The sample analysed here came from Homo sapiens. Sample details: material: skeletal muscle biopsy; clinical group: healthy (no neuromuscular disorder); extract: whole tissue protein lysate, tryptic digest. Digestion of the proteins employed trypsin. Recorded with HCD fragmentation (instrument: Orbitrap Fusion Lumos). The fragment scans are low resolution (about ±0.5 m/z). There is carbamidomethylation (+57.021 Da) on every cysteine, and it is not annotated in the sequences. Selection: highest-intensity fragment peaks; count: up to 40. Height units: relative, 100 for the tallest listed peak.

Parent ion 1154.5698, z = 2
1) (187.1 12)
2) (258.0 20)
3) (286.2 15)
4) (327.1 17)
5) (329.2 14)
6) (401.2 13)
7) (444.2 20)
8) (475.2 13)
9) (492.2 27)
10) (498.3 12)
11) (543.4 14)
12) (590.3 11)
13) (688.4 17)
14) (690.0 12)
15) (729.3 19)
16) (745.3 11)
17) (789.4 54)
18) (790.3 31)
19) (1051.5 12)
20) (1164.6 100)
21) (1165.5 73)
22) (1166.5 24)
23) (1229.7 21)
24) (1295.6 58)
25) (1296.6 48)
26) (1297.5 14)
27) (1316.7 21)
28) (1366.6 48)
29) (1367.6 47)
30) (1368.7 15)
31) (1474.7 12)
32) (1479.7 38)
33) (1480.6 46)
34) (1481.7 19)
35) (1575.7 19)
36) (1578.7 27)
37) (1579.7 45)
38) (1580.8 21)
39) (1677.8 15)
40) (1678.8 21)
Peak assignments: -
Potential peptides: no reliable match